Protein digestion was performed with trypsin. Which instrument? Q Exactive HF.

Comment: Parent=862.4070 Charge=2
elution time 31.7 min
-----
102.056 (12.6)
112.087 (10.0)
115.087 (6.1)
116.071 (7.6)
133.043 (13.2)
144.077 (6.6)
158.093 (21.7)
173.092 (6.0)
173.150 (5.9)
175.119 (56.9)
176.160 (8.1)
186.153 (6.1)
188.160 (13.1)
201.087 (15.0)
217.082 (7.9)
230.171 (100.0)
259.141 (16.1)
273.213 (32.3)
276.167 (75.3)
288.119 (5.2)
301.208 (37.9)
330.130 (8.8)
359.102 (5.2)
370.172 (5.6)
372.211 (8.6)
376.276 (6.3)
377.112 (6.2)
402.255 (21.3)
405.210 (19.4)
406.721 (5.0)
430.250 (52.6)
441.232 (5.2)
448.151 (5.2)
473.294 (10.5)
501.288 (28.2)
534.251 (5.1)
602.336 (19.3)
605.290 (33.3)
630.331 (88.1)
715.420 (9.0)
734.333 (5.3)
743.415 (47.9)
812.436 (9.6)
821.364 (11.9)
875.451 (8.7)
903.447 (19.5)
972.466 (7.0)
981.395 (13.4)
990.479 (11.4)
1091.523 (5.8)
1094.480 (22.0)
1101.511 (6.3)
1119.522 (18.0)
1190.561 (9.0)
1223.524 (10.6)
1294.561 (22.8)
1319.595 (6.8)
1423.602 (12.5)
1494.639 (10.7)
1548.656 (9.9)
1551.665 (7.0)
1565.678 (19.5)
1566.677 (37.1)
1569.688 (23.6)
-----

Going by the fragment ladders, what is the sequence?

With m/z 862.4070 and charge 2+, the precursor has a neutral mass of 1722.799 Da.

y ladder (C-terminus first), start = water + proton (19.018):
y1 175.119: +156.101 = R
y2 276.167: +101.048 = T
y3 405.210: +129.043 = E
y4 534.251: +129.041 = E
y5 605.290: +71.039 = A
y6 734.333: +129.043 = E
y7 821.364: +87.031 = S
y8 981.395: +160.031 = C(+57.02)
y9 1094.480: +113.085 = L/I
y10 1223.524: +129.044 = E
y11 1294.561: +71.037 = A
y12 1423.602: +129.041 = E
From the final y ion to the full peptide (MH+): 300.20 = A with the terminal +229.16

The b series goes from the N-terminus, and its starting value is a proton (1.007):
b1 301.208: +300.201 = A with the terminal +229.16
b2 430.250: +129.042 = E
b3 501.288: +71.038 = A
b4 630.331: +129.043 = E
b5 743.415: +113.084 = L/I
b6 903.447: +160.032 = C(+57.02)
b7 990.479: +87.032 = S
b8 1119.522: +129.043 = E
b9 1190.561: +71.039 = A
b10 1319.595: +129.034 = E
Last b -> MH+ - H2O (whole peptide): 386.20 = a gap, not read here

The peptide that matches is [+229.1629]-AEAELC[+57.0215]SEAEETR, with a calculated mass of 1722.793 Da. The mass differences alone cannot distinguish L from I.

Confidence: 0.99
Fragment ions: 230.171 -> whole tag; 630.331 -> b4; 276.167 -> y2; 175.119 -> y1; 430.250 -> b2; 743.415 -> b5; 301.208 -> b1; 605.290 -> y5; 273.213 -> a1; 501.288 -> b3; 1294.561 -> y11; 1094.480 -> y9; 158.093 -> y1-NH3; 402.255 -> a2; 903.447 -> b6; 405.210 -> y3; 602.336 -> a4; 1119.522 -> b8; 259.141 -> y2-NH3; 201.087 -> int(EA); 981.395 -> y8; 133.043 -> Imm-C(cam); 102.056 -> Imm-E; 1423.602 -> y12; 821.364 -> y7; 990.479 -> b7; 1223.524 -> y10; 473.294 -> a3; 112.087 -> Imm-R-NH3; 715.420 -> a5; 1190.561 -> b9; 330.130 -> int(EAE); 875.451 -> a6; 217.082 -> int(SE); 972.466 -> b7-H2O; 1319.595 -> b10; 1101.511 -> b8-H2O; 377.112 -> int(C[+57.0215]SE); 173.092 -> int(EA-CO); 1091.523 -> a8; 734.333 -> y6; 359.102 -> int(C[+57.0215]SE-H2O); 448.151 -> int(C[+57.0215]SEA); 288.119 -> int(SEA); 534.251 -> y4